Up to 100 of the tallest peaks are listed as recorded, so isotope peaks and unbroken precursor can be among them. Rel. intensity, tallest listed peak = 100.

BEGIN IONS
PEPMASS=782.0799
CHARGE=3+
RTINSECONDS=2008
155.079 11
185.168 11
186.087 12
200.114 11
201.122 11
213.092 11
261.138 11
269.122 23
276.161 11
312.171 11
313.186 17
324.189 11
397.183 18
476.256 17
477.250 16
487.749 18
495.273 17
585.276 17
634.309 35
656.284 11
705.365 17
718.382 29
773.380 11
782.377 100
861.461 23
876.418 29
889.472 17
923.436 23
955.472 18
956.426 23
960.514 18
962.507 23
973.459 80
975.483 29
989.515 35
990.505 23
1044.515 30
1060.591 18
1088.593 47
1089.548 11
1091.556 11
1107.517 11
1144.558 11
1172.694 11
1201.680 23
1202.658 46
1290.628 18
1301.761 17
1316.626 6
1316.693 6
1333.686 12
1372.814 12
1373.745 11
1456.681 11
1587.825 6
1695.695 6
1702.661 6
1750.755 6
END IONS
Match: LAQSPHVQQVLVAPGNAGTANSGK [fairly high]
Modified residues: none
Elemental formula: C100H166N32O33
Monoisotopic mass: 2343.2295 Da
Precursor error: -5.0 ppm
Share of listed intensity explained: 39%
Bond coverage: 11 of 23
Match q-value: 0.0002
Order not shown by the fragments: L1-Q3, S4-Q8, G15-N16, G18-T19, A20-K24
Matched peaks: 973.459 [y11] | 1088.593 [b10] | 989.515 [b9] | 634.309 [y7] | 1044.515 [y12] | 876.418 [y10] | 956.426 [y11-NH3] | 861.461 [b8] | 1201.680 [b11] | 397.183 [int(PGNAG)] | 955.472 [y11-H2O] | 1060.591 [a10] | 313.186 [b3] | 476.256 [y5] | 495.273 [b9++] | 705.365 [y8]

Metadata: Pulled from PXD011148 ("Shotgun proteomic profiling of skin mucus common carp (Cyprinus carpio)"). Organism(s): Cyprinus carpio. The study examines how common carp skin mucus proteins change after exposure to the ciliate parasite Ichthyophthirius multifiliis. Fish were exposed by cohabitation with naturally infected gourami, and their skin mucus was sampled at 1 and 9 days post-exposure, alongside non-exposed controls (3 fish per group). Sample details: material: skin mucus; treatment: non-exposed control; group: non-exposed control. Proteolysis was carried out with trypsin. Analysis was carried out on TripleTOF 5600.